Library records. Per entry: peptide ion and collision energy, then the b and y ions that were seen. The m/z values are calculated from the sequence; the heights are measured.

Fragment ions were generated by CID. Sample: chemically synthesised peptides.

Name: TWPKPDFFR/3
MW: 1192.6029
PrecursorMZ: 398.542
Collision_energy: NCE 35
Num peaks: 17
175.119 1 y1
235.132 1 y3²⁺
257.145 1 b4²⁺
288.134 21 b2
292.645 1 y4²⁺
305.671 1 b5²⁺
322.187 1 y2
341.171 1 y5²⁺
363.184 1 b6²⁺
385.187 1 b3
405.219 1 y6²⁺
453.745 100 y7²⁺
469.256 1 y3
513.282 1 b4
584.283 1 y4
610.335 1 b5
681.336 4 y5

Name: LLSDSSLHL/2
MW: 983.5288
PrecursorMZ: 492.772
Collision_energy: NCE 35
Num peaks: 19
227.175 31 b2
235.142 1 y4²⁺
269.161 2 y2
314.207 3 b3
336.172 1 y6²⁺
379.688 1 y7²⁺
382.245 1 y3
427.224 5 b8²⁺
429.234 3 b4
436.230 2 y8²⁺
469.277 3 y4
516.266 1 b5
556.309 6 y5
603.298 1 b6
671.336 6 y6
716.383 1 b7
758.368 100 y7
853.441 1 b8
871.452 3 y8

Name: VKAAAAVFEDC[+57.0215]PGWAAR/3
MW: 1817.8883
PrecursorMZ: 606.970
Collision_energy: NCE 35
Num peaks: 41
175.119 3 y1
221.145 1 b5²⁺
228.171 5 b2
246.156 11 y2
252.140 1 y4²⁺
299.208 6 b3
306.197 1 b7²⁺
317.193 34 y3
329.177 58 y6²⁺
370.245 6 b4
409.192 22 y7²⁺
441.282 13 b5
444.253 9 b9²⁺
466.706 12 y8²⁺
501.766 19 b10²⁺
503.272 20 y4
512.319 25 b6
531.227 24 y9²⁺
560.294 24 y5
581.782 33 b11²⁺
611.388 10 b7
630.308 16 b12²⁺
654.296 13 y11²⁺
657.347 100 y6
689.814 12 y12²⁺
725.333 3 y13²⁺
751.858 27 b14²⁺
758.456 13 b8
787.377 28 b15²⁺
796.370 34 y15²⁺
817.377 24 y7
822.896 8 b16²⁺
860.417 10 y16²⁺
887.499 10 b9
932.404 16 y8
1002.525 8 b10
1061.447 6 y9
1162.556 13 b11
1208.515 1 y10
1259.609 1 b12
1316.630 1 b13

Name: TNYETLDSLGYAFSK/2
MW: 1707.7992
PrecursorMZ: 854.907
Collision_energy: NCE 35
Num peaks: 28
379.161 11 b3
381.213 22 y3
393.213 1 y7²⁺
452.250 36 y4
494.243 1 y9²⁺
508.204 11 b4
601.309 1 y11²⁺
609.251 10 b5
615.314 32 y5
672.335 100 y6
722.336 19 b6
747.362 18 y13²⁺
785.419 26 y7
804.383 3 y14²⁺
837.362 40 b7
872.451 45 y8
924.395 8 b8
987.478 81 y9
1037.479 26 b9
1094.500 19 b10
1100.562 48 y10
1201.610 59 y11
1257.563 27 b11
1328.600 25 b12
1330.652 33 y12
1475.669 21 b13
1493.716 23 y13
1562.701 5 b14

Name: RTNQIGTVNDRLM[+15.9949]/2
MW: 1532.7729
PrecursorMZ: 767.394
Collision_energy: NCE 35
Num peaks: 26
258.156 1 b2
279.137 1 y2
372.199 7 b3
382.192 1 y6²⁺
386.209 1 b7²⁺
435.238 36 y3
500.258 5 b4
550.265 2 y4
550.278 2 b10²⁺
613.342 12 b5
628.329 51 b11²⁺
664.308 4 y5
684.871 34 b12²⁺
689.343 1 y12²⁺
771.411 3 b7
864.424 2 y7
870.479 11 b8
921.446 6 y8
984.522 6 b9
1034.530 3 y9
1099.549 100 b10
1162.589 1 y10
1255.650 1 b11
1276.631 1 y11
1368.734 1 b12
1377.679 3 y12

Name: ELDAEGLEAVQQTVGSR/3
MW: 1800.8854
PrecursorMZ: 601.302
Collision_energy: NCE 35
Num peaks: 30
175.119 1 y1
243.134 11 b2
260.148 2 y5²⁺
262.151 1 y2
319.172 1 y3
324.177 2 y6²⁺
358.161 1 b3
388.206 1 y7²⁺
418.241 1 y4
429.198 3 b4
473.259 5 y9²⁺
519.289 2 y5
558.241 3 b5
594.323 1 y11²⁺
615.262 1 b6
647.347 1 y6
687.355 3 y13²⁺
722.873 1 y14²⁺
728.346 1 b7
775.406 1 y7
780.387 100 y15²⁺
836.929 1 y16²⁺
857.389 1 b8
874.474 1 y8
928.426 1 b9
945.511 1 y9
1027.494 1 b10
1074.554 1 y10
1187.638 1 y11
1559.766 1 y15

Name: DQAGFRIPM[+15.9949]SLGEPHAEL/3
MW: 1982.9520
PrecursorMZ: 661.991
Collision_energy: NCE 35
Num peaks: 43
235.124 1 y4²⁺
244.093 11 b2
261.145 1 y2
315.130 7 b3
332.182 1 y3
338.164 1 b6²⁺
348.172 1 y6²⁺
372.151 2 b4
376.682 1 y7²⁺
433.224 1 y8²⁺
443.233 1 b8²⁺
469.241 2 y4
476.740 1 y9²⁺
516.750 5 b9²⁺
519.220 3 b5
560.266 10 b10²⁺
566.293 12 y5
598.784 20 y11²⁺
616.808 38 b11²⁺
645.319 14 b12²⁺
655.326 2 y12²⁺
675.321 3 b6
695.336 3 y6
709.840 7 b13²⁺
733.377 13 y13²⁺
752.357 30 y7
788.405 9 b7
806.911 18 y14²⁺
826.896 4 b15²⁺
835.422 64 y15²⁺
862.415 5 b16²⁺
865.441 2 y8
870.941 100 y16²⁺
885.458 1 b8
926.936 5 b17²⁺
934.970 1 y17²⁺
952.473 4 y9
1032.493 1 b9
1099.509 1 y10
1119.525 1 b10
1196.562 2 y11
1309.646 1 y12
1418.673 1 b13

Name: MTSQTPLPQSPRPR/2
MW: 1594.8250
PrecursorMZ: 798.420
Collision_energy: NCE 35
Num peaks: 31
233.095 5 b2
272.172 29 y2
320.127 1 b3
419.238 40 y7²⁺
428.273 11 y3
448.186 8 b4
475.780 6 y8²⁺
524.307 73 y9²⁺
525.326 33 y4
549.234 35 b5
574.830 19 y10²⁺
612.358 28 y5
638.860 9 y11²⁺
646.286 10 b6
682.376 45 y12²⁺
711.364 8 b13²⁺
732.900 64 y13²⁺
740.416 15 y6
837.469 94 y7
856.423 2 b8
950.553 10 y8
984.482 5 b9
1047.606 100 y9
1071.514 10 b10
1148.653 12 y10
1168.567 1 b11
1276.712 3 y11
1324.668 49 b12
1363.744 2 y12
1421.721 10 b13
1464.792 1 y13

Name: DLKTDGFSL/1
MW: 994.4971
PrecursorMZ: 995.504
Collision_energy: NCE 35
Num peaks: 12
357.213 4 b3
366.202 1 y3
423.224 1 y4
458.261 17 b4
538.251 1 y5
573.288 48 b5
630.309 8 b6
639.298 14 y6
767.393 43 y7
777.378 66 b7
864.410 41 b8
880.477 100 y8

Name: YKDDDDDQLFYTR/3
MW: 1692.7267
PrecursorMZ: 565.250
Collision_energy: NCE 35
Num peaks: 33
175.119 1 y1
220.119 1 y3²⁺
276.167 8 y2
292.166 4 b2
293.653 12 y4²⁺
319.127 1 b5²⁺
350.195 9 y5²⁺
376.640 1 b6²⁺
407.193 1 b3
414.224 3 y6²⁺
434.154 6 b7²⁺
439.230 60 y3
471.738 5 y7²⁺
498.183 24 b8²⁺
522.219 2 b4
529.251 2 y8²⁺
554.725 58 b9²⁺
586.298 100 y4
628.259 28 b10²⁺
637.246 2 b5
644.278 1 y10²⁺
699.382 24 y5
701.792 4 y11²⁺
709.791 3 b11²⁺
752.273 4 b6
760.315 2 b12²⁺
827.441 2 y6
867.300 6 b7
942.468 1 y7
995.359 13 b8
1057.495 1 y8
1108.443 8 b9
1255.511 1 b10

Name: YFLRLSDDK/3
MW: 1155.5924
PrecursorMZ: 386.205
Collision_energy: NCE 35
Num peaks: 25
131.574 1 y2²⁺
147.113 4 y1
189.087 1 y3²⁺
232.603 1 y4²⁺
262.140 9 y2
289.145 1 y5²⁺
290.666 2 b4²⁺
311.139 13 b2
347.208 1 b5²⁺
367.196 4 y6²⁺
377.167 4 y3
390.724 1 b6²⁺
423.738 100 y7²⁺
424.223 100 b3
448.237 7 b7²⁺
464.199 1 y4
497.272 29 y8²⁺
505.751 4 b8²⁺
577.283 1 y5
580.324 1 b4
693.408 1 b5
733.384 1 y6
780.440 1 b6
895.467 1 b7
1010.494 1 b8

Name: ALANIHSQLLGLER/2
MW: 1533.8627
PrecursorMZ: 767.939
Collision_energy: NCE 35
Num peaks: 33
256.166 2 b3
304.162 9 y2
354.195 4 b7²⁺
370.208 24 b4
417.246 12 y3
418.225 13 b8²⁺
458.267 6 y8²⁺
474.267 29 y4
483.293 10 b5
526.796 15 y9²⁺
531.309 9 b10²⁺
583.338 7 y10²⁺
587.351 26 y5
616.362 2 b12²⁺
620.352 24 b6
640.359 22 y11²⁺
675.878 41 y12²⁺
680.883 4 b13²⁺
700.435 29 y6
707.383 13 b7
732.420 12 y13²⁺
828.494 22 y7
835.442 67 b8
915.526 76 y8
948.526 16 b9
1052.585 100 y9
1061.610 26 b10
1118.632 5 b11
1165.669 12 y10
1231.716 6 b12
1279.712 6 y11
1350.749 4 y12
1360.758 7 b13